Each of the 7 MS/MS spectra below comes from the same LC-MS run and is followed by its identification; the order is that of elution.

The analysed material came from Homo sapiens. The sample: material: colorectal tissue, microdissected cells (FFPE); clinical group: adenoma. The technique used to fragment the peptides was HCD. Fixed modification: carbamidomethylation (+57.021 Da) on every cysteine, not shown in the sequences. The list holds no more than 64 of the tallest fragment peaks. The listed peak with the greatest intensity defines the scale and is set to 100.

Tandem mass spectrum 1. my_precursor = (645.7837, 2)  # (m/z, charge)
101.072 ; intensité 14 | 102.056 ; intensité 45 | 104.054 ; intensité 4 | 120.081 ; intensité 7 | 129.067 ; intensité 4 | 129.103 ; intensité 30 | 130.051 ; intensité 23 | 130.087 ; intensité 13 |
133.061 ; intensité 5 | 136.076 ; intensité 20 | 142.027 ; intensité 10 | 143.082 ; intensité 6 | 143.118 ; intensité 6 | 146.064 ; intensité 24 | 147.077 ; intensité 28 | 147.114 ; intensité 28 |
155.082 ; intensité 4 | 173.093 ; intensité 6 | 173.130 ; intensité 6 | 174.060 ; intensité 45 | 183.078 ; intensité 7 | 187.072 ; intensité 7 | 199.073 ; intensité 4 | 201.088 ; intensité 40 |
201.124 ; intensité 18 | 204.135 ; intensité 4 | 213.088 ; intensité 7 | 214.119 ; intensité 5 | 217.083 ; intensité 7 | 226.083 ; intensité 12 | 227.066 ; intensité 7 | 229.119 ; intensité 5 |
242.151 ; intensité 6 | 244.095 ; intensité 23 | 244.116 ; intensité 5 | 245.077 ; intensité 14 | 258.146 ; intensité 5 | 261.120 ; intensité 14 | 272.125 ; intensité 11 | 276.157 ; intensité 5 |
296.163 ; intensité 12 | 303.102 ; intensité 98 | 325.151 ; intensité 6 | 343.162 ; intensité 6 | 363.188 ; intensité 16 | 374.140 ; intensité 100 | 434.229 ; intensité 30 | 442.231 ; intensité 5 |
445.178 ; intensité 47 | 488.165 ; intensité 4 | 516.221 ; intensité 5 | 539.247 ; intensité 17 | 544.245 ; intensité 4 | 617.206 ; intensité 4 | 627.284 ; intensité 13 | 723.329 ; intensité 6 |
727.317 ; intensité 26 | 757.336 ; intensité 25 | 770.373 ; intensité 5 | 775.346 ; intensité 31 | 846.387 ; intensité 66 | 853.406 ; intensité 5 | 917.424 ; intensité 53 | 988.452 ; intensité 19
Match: [Acetyl]-MEAAAEPDASEK
How sure: 99%
Error: +6.4 ppm
Precursor neutral mass: 1289.553 Da
What each peak is:
102.056,immonium E
104.054,immonium M
129.103,y1-H2O
130.087,y1-NH3
143.082,AA internal
146.064,a1
147.114,y1
173.093,EA-CO internal
174.060,b1
183.078,EA-H2O internal
187.072,DA internal
199.073,SE-H2O internal
201.088,EA internal
213.088,PD internal
214.119,AAA internal
217.083,SE internal
258.146,y2-H2O
272.125,EAA internal
276.157,y2
303.102,b2
343.162,EAAA internal
363.188,y3
374.140,b3
434.229,y4
445.178,b4
516.221,b5
757.336,y7-H2O
775.346,y7
846.387,y8
917.424,y9
988.452,y10

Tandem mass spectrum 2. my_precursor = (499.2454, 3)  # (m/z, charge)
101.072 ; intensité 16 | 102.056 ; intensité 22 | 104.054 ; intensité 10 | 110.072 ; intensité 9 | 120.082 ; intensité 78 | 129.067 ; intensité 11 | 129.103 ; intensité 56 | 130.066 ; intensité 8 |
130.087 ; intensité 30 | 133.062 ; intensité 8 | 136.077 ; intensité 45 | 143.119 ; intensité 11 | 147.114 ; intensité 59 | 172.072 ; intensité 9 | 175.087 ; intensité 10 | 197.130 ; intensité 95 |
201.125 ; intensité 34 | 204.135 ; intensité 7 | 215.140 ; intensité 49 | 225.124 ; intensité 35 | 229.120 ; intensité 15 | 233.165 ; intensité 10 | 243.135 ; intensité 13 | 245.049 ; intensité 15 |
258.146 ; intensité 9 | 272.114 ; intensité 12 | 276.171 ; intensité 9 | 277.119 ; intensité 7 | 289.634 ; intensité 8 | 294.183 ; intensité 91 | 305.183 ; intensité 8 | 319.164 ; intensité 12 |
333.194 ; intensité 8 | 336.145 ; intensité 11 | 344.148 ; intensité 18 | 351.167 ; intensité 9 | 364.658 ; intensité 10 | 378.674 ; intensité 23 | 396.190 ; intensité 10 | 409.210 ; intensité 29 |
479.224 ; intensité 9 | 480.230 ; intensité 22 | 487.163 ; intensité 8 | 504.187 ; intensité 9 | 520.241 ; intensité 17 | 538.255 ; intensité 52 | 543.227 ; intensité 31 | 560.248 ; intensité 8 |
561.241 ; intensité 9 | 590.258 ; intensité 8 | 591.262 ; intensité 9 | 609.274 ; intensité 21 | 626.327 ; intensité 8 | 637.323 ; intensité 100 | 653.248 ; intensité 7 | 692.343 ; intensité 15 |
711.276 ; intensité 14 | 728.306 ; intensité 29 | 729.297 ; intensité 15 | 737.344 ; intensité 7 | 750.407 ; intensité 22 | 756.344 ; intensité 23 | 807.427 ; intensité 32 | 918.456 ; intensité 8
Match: ELGNM[Oxidation]QGLVEDFK
How sure: 99%
Error: +8.0 ppm
Precursor neutral mass: 1494.714 Da
What each peak is:
101.072,immonium Q
102.056,a1
104.054,immonium M
120.082,immonium F
129.103,y1-H2O
130.087,y1-NH3
147.114,y1
172.072,GN internal
201.125,VE-CO internal
215.140,a2
225.124,b2-H2O
229.120,VE internal
243.135,b2
276.171,y2-H2O
294.183,y2
319.164,y5^2
344.148,VED internal
396.190,b4-H2O
409.210,y3
520.241,y4-H2O
538.255,y4
543.227,b5-H2O
561.241,b5
637.323,y5
728.306,b7-H2O
729.297,b7-NH3
750.407,y6
807.427,y7
918.456,y8-NH3

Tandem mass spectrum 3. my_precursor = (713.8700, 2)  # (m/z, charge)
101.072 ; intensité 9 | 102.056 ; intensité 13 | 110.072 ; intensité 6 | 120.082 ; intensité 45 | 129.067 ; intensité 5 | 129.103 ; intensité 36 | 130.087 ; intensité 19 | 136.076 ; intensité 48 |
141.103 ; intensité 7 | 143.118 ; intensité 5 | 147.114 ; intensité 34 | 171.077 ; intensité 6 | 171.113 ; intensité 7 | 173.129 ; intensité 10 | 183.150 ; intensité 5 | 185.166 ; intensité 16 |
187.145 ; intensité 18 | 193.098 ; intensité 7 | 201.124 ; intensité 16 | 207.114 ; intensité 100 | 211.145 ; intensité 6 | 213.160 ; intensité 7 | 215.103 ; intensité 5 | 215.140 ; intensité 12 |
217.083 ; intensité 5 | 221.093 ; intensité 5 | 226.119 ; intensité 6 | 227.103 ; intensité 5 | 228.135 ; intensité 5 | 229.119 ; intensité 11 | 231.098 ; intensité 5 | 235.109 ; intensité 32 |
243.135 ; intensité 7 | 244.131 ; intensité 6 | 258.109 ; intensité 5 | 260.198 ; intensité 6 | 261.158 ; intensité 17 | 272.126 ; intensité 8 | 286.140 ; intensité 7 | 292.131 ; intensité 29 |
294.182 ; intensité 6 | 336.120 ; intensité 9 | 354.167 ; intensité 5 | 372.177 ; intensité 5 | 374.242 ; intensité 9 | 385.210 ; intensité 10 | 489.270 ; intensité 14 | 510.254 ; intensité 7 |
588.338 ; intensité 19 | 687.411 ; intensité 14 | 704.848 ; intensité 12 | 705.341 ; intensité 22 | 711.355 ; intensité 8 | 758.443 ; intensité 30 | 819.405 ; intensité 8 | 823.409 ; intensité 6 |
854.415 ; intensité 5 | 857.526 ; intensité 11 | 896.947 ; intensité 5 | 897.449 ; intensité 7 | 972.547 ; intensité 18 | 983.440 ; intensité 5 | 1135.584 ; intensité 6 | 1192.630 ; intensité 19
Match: SFGYDVAVVDLNK
How sure: 99%
Error: +8.0 ppm
Precursor neutral mass: 1425.725 Da
What each peak is:
120.082,immonium F
129.103,y1-H2O
130.087,y1-NH3
136.076,immonium Y
143.118,VA-CO internal
147.114,y1
171.113,VA internal
193.098,GY-CO internal
201.124,DL-CO internal
207.114,a2
215.103,DV internal
221.093,GY internal
228.135,LN internal
229.119,DL internal
235.109,b2
244.131,y2-NH3
261.158,y2
286.140,DVA internal
292.131,b3
336.120,GYD internal
374.242,y3
385.210,DVAV internal
489.270,y4
588.338,y5
687.411,y6
758.443,y7
857.526,y8
972.547,y9
1192.630,y11

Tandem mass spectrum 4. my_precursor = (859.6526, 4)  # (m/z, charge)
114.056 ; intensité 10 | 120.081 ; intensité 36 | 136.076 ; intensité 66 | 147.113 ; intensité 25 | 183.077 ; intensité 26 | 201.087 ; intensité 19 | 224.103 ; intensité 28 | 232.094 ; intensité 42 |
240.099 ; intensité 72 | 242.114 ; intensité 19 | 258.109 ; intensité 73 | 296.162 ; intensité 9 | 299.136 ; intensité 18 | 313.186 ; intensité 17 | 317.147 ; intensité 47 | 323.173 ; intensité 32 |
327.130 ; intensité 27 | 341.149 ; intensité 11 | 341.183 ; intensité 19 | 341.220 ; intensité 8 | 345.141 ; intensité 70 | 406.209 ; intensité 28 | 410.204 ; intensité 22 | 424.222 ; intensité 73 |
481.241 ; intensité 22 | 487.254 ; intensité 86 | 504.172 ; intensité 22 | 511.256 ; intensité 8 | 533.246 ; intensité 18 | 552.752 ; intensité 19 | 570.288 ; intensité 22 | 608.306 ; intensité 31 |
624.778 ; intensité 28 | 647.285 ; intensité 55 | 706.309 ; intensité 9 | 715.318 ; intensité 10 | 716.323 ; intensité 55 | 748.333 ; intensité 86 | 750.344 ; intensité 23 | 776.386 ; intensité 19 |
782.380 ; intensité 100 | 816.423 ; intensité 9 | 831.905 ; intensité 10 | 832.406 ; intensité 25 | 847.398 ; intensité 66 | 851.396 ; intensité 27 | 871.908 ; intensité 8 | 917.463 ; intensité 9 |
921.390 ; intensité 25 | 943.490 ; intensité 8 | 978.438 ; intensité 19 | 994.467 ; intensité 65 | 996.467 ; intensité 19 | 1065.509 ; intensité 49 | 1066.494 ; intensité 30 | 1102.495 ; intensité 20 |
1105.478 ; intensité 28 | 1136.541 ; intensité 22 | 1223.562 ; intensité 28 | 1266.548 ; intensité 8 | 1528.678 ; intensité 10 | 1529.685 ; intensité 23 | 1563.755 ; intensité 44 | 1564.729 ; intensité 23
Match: [Acetyl]-ASGSPPTQPSPASDSGSGYVPGSVSAAFVTCPNEK
How sure: 90%
Error: +7.0 ppm
Precursor neutral mass: 3434.581 Da
What each peak is:
114.056,b1
120.081,immonium F
136.076,immonium Y
147.113,y1
183.077,b2-H2O
201.087,b2
224.103,GSP-H2O internal
232.094,SGS internal
240.099,b3-H2O
242.114,GSP internal
258.109,b3
296.162,PPT internal
317.147,a4
327.130,b4-H2O
341.149,PNE internal
341.183,VPGS internal
345.141,b4
410.204,QPSP internal
424.222,PPTQ internal
487.254,y4
511.256,PTQPS internal
608.306,PPTQPS internal
647.285,y5
748.333,y6
750.344,b8-H2O
782.380,y15^2
831.905,y16^2
847.398,y7
994.467,y8
1065.509,y9
1136.541,y10
1223.562,y11
1563.755,y15

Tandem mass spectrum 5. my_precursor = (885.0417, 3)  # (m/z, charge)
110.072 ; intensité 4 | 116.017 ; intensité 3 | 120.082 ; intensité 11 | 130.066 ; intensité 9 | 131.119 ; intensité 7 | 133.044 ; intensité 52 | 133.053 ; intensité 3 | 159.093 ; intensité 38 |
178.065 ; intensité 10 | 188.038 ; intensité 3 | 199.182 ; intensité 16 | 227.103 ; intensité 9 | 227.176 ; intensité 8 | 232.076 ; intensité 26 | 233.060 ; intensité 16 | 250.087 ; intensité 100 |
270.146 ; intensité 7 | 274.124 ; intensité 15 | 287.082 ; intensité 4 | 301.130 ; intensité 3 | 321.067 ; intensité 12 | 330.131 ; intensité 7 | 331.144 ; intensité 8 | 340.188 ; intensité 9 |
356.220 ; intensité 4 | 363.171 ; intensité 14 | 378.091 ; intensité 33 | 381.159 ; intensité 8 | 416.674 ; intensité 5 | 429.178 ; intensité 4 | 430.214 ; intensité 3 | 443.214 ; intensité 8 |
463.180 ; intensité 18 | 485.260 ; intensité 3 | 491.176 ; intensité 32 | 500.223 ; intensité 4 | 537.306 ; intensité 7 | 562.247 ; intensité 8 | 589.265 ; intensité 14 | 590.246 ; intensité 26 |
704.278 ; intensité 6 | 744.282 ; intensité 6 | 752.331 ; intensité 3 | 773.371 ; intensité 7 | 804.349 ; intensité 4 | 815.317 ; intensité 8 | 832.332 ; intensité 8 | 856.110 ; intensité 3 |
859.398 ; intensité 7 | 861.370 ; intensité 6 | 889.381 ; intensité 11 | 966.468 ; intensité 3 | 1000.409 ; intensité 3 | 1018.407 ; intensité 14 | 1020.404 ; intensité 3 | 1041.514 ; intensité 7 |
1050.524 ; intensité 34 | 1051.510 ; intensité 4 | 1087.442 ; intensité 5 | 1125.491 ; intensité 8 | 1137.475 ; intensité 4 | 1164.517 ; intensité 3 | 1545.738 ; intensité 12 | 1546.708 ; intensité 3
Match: CCGLVNGAADWGNNFQHYPELCA
How sure: 99%
Error: +3.3 ppm
Precursor neutral mass: 2652.103 Da
What each peak is:
110.072,immonium H
120.082,immonium F
133.044,a1
159.093,immonium W
227.103,PE internal
232.076,y2-H2O
250.087,y2
274.124,LC internal
301.130,HY internal
321.067,b2
331.144,CGL internal
340.188,PEL internal
363.171,y3
378.091,b3
430.214,CGLV internal
463.180,a4
491.176,b4
500.223,y8-H2O^2
562.247,a5
589.265,y5
590.246,b5
704.278,b6
744.282,b7-NH3
752.331,y6
804.349,a8
815.317,b8-NH3
832.332,b8
889.381,y7
1000.409,b10-H2O
1018.407,b10
1137.475,b20-NH3^2
1164.517,y9

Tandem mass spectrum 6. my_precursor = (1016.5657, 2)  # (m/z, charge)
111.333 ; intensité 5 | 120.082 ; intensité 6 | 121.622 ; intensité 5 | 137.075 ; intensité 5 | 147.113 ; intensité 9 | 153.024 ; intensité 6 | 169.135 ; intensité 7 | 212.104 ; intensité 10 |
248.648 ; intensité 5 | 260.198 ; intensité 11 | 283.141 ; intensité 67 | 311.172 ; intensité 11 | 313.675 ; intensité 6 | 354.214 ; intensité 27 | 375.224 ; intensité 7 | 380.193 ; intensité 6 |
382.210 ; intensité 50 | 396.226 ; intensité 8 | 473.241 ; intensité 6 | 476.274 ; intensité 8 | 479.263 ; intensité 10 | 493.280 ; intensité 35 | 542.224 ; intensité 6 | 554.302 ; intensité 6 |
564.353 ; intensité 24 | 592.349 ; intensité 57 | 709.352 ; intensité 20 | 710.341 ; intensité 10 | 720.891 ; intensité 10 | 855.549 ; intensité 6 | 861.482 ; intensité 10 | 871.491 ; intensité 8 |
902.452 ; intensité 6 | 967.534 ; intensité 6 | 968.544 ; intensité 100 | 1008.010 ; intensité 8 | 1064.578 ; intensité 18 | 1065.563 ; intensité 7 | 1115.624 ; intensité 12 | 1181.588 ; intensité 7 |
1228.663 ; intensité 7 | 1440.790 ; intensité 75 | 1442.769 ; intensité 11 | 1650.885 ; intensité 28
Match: VPNAPIPDLFPPGQITDLK
How sure: 99%
Error: +6.3 ppm
Precursor neutral mass: 2031.117 Da
What each peak is:
120.082,immonium F
147.113,y1
169.135,a2
212.104,PN internal
260.198,y2
283.141,PNA internal
311.172,b3
354.214,a4
375.224,y3
380.193,PNAP internal
382.210,b4
396.226,NAPI internal
473.241,PDLF internal
476.274,y4
479.263,b5
493.280,PNAPI internal
564.353,a6
592.349,b6
720.891,y13^2
861.482,y16^2
871.491,y8
968.544,y9
1064.578,b10
1115.624,y10
1440.790,y13

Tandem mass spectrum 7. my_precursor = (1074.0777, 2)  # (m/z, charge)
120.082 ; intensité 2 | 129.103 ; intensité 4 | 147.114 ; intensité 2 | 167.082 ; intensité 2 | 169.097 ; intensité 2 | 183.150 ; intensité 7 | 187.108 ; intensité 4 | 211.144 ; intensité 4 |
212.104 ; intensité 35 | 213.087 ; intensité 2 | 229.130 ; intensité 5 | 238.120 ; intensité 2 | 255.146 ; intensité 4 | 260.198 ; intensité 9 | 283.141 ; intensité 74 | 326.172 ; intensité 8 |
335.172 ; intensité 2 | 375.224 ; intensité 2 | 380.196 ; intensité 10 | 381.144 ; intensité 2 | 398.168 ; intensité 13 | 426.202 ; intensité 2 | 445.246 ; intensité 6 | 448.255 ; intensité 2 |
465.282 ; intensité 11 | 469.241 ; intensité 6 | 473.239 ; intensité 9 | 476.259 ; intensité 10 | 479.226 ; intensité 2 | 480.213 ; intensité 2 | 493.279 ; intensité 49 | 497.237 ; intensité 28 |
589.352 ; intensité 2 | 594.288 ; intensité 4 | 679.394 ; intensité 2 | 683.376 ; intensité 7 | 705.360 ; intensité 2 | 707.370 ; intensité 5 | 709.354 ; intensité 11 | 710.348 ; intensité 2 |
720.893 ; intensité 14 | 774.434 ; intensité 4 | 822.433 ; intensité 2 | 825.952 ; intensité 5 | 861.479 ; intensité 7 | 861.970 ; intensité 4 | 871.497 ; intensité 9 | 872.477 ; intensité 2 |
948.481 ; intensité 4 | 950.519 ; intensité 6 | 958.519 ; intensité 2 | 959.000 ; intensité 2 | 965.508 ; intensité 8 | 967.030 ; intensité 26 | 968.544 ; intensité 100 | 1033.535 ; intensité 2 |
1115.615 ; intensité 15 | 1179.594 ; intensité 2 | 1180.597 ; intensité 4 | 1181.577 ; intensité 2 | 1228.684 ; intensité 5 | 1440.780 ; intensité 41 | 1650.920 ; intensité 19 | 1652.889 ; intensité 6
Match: DVPNAPIPDLFPPGQITDLK
How sure: 99%
Error: +4.6 ppm
Precursor neutral mass: 2146.141 Da
What each peak is:
120.082,immonium F
129.103,y1-H2O
147.114,y1
169.097,AP internal
183.150,PI-CO internal
187.108,a2
211.144,PI internal
212.104,PN internal
213.087,PD internal
260.198,y2
283.141,PNA internal
326.172,IPD internal
375.224,y3
380.196,PNAP internal
426.202,b4
469.241,a5
473.239,PDLF internal
479.226,b5-H2O
480.213,b5-NH3
493.279,PNAPI internal
497.237,b5
589.352,y5
594.288,b6
683.376,PIPDLF internal
707.370,b7
720.893,y13^2
774.434,y7
825.952,y15^2
861.479,y16^2
871.497,y8
950.519,y9-H2O
958.519,y18-NH3^2
967.030,y18^2
968.544,y9
1115.615,y10
1179.594,b11
1228.684,y11
1440.780,y13
1650.920,y15